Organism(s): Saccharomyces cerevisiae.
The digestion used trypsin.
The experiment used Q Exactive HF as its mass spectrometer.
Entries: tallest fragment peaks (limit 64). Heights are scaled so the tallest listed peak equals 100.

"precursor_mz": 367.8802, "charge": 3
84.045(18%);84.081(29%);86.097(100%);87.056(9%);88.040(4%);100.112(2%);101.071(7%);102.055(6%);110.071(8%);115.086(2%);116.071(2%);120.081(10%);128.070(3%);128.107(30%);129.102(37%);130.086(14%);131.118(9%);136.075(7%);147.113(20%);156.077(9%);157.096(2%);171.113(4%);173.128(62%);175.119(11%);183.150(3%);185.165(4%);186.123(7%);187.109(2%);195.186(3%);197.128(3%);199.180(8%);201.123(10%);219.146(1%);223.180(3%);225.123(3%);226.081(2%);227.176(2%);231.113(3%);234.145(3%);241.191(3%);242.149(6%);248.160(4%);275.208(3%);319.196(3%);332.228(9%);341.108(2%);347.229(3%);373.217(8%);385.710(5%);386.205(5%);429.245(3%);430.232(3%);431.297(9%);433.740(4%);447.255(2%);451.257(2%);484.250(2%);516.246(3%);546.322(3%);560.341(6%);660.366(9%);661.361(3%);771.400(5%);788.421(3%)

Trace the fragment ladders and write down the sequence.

Since the precursor at m/z 367.8802 has charge 3+, its neutral mass is 1100.619 Da.

The y series is read from the C-terminus and starts from water plus a proton (19.018):
y1 147.113: +128.095 = K
y2 275.208: +128.095 = K
y3 332.228: +57.020 = G
y4 431.297: +99.069 = V
y5 546.322: +115.025 = D
y6 660.366: +114.044 = N
y7 788.421: +128.055 = Q
Last y -> MH+ (whole peptide): 313.21 = a gap, not read here

That gives <gap 313.21>QNDVGKK; these steps do not settle the rest.

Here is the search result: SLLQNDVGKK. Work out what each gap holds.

313.21 = SLL (calculated 313.200)
Calculated mass 1100.619 Da; observed 1100.619 Da.

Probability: 0.99
Annotation:
imm. L/I: 86.10
a2: 173.13
y1-H2O: 129.10
imm. K-NH3: 84.08
y1: 147.11
imm. Q-NH3: 84.05
y1-NH3: 130.09
b2: 201.12
y4: 431.30
y6: 660.37
imm. N: 87.06
y3: 332.23
internal LL-CO: 199.18
imm. Q: 101.07
internal GK: 186.12
internal LQ: 242.15
y7-NH3++: 386.21
y7-H2O++: 385.71
y7-NH3: 771.40
imm. D: 88.04
y2: 275.21
y7: 788.42
y5: 546.32
y8++: 451.26
internal LL: 227.18
internal VG: 157.10